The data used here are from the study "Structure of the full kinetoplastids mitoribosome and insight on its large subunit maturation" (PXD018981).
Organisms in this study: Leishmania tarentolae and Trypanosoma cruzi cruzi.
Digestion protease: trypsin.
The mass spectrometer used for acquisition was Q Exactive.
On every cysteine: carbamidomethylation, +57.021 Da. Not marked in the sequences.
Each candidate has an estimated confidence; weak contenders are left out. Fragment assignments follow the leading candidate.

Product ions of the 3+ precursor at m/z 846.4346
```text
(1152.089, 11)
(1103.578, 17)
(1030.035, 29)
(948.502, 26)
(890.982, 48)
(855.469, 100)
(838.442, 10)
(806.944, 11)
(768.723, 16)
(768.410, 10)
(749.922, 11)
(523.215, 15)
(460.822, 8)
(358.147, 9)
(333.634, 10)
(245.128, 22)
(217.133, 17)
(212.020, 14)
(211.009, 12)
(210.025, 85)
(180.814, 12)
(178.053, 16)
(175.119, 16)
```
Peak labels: 175.119 y1 +R, 749.922 y12++, 806.944 y13++ +N, 855.469 y14++ +P, 890.982 y15++ +A, 948.502 y16++ +D, 1030.035 y17++ +Y, 1103.578 y18++ +F, 1152.089 y19++ +P, 217.133 internal-PF-CO, 245.128 internal-PF, 523.215 internal-PFYD
Plausible peptides:
1) AYPFYDAPNPPEFVERLLKDR	0.90
PTMs: none | Explained intensity: 61% | Cleavages seen: 9 of 20 | Measured neutral mass: 2536.282 Da | Order taken from the database: A1-Y2, P10-D20